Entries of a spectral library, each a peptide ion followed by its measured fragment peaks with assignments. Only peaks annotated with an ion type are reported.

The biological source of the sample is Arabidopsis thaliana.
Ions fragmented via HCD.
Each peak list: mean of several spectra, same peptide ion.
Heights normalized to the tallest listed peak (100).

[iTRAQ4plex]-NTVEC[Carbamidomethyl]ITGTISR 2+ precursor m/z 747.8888
145.109 100 intact tag
158.092 24 y1-NH3
173.128 8 internal TV-CO
175.119 62 y1
201.124 8 internal TV
231.157 25 a1
245.124 21 y2-NH3
259.152 78 b1
262.151 15 y2
290.080 10 internal EC[Carbamidomethyl]
332.206 21 a2
342.190 33 b2-H2O
360.200 60 b2
375.236 9 y3
431.273 19 a3
441.258 10 b3-H2O
459.267 18 b3
533.307 17 y5
588.311 26 b4
634.350 27 y6
907.467 34 y8
1018.508 8 y9-H2O
1036.509 31 y9
1135.578 14 y10
1236.629 13 y11
Est. probability: 99%

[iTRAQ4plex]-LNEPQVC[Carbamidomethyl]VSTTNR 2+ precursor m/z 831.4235
133.044 9 C(cam) immonium
145.109 100 intact tag
158.092 8 y1-NH3
175.119 26 y1
226.119 28 internal PQ
230.199 22 a1
232.113 5 internal VC[Carbamidomethyl]-CO
258.194 29 b1
260.105 9 internal VC[Carbamidomethyl]
272.136 6 y2-NH3
325.189 9 internal PQV
344.240 5 a2
372.237 31 b2
390.207 6 y3
473.284 31 a3
485.217 5 internal PQVC[Carbamidomethyl]
501.279 33 b3
578.289 8 y5
677.356 8 y6
726.381 6 b5
837.394 15 y7
936.466 6 y8
1161.569 35 y10
Est. probability: 99%

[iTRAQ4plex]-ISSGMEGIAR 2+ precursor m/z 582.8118
145.109 100 intact tag
157.108 3 y1-H2O
158.092 15 y1-NH3
175.119 43 y1
189.069 3 internal GM
214.082 4 internal SSG-H2O
229.129 14 y2-NH3
230.199 11 a1
232.092 3 internal SSG
246.156 8 y2
258.194 10 b1
261.090 3 internal ME
318.111 5 internal GME
399.234 4 y4-NH3
414.245 3 b3-H2O
416.262 33 y4
471.268 6 b4-H2O
489.279 12 b4
545.306 3 y5
592.323 3 a5
620.318 6 b5
733.367 8 y7
749.363 3 b6
806.384 9 b7
820.397 9 y8
889.416 4 y9-H2O
907.430 40 y9
Est. probability: 99%